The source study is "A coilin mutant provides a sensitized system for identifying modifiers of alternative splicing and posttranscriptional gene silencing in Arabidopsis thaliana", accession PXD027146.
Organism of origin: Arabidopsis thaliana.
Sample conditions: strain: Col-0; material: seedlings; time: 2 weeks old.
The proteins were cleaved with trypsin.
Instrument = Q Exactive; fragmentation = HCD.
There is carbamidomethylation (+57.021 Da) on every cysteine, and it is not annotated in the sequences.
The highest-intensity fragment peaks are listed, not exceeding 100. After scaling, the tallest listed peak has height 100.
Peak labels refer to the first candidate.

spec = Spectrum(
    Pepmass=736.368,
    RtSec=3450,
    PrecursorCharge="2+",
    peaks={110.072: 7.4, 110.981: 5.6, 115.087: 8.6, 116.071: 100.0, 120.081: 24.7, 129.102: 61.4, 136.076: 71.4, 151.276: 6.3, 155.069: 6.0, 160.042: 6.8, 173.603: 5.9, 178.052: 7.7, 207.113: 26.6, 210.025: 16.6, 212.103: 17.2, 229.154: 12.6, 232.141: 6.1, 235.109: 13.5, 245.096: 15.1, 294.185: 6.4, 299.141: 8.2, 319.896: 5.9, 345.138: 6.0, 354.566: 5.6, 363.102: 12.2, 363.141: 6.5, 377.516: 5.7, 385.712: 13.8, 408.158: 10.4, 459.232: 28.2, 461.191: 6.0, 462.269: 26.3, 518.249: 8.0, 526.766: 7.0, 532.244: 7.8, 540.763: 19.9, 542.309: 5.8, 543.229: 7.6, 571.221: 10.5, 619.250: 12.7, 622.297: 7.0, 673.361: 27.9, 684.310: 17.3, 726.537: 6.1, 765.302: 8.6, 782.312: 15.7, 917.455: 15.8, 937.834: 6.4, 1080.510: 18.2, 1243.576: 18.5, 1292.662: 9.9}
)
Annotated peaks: 116.071 [y1] | 120.081 [Imm-F] | 136.076 [Imm-Y] | 207.113 [a2] | 212.103 [int PN] | 229.154 [y2] | 235.109 [b2] | 245.096 [int PM[+15.9949]] | 385.712 [b7^2] | 408.158 [int PM[+15.9949]Y] | 459.232 [b8^2] | 462.269 [b4] | 532.244 [b9-NH3^2] | 540.763 [b9^2] | 571.221 [int PM[+15.9949]YY] | 619.250 [int PNPM[+15.9949]Y] | 622.297 [b10^2] | 673.361 [b6] | 684.310 [int PM[+15.9949]YYI] | 782.312 [int PNPM[+15.9949]YY] | 917.455 [b8] | 1080.510 [b9] | 1243.576 [b10] | 1292.662 [b11-CH4SO]
Peptide call: SFKVPNPM[+15.9949]YYIP (high, 99%)
Chemical formula: C71H102N14O18S; Calculated mass: 1470.7217 Da; Matched intensity: 68%; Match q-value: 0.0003